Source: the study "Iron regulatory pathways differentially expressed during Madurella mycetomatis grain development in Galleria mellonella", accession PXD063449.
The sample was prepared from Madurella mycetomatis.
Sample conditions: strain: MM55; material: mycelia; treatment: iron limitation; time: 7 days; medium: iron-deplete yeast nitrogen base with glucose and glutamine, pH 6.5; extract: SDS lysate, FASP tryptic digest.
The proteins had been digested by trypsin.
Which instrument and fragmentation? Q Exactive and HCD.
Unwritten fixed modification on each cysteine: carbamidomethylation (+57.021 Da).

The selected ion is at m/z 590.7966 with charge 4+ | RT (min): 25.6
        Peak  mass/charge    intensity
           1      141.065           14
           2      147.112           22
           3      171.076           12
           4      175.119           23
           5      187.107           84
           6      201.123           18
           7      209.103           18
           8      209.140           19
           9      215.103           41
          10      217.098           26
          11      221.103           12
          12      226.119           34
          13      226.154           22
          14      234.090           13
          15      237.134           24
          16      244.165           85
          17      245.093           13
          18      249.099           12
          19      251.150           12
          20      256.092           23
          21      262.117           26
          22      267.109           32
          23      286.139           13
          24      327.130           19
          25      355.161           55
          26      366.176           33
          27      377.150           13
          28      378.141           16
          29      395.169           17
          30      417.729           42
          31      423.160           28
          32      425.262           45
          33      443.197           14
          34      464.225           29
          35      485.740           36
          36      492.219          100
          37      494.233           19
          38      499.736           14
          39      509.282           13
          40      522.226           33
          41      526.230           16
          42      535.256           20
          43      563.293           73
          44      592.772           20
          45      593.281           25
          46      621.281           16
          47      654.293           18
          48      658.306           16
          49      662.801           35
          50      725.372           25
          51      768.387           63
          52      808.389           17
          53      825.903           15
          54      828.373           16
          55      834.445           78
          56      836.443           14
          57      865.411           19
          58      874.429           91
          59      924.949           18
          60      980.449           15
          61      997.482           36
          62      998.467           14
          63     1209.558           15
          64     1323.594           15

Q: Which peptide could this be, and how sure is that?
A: FNDKDHAGLADGTALPQEHVPK, 99%

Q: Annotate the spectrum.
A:
147.112  y1
226.154  y2-H2O
244.165  y2
245.093  b2-NH3
262.117  b2
355.161  internal PQE
366.176  internal EHV
377.150  b3
395.169  internal QEH
417.729  y7^2
443.197  b8^2
492.219  internal PQEH
494.233  internal QEHV
499.736  b9^2
535.256  b10^2
592.772  b11^2
621.281  b12^2
662.801  b13-H2O^2
828.373  b7
834.445  y7
980.449  b9-H2O
998.467  b9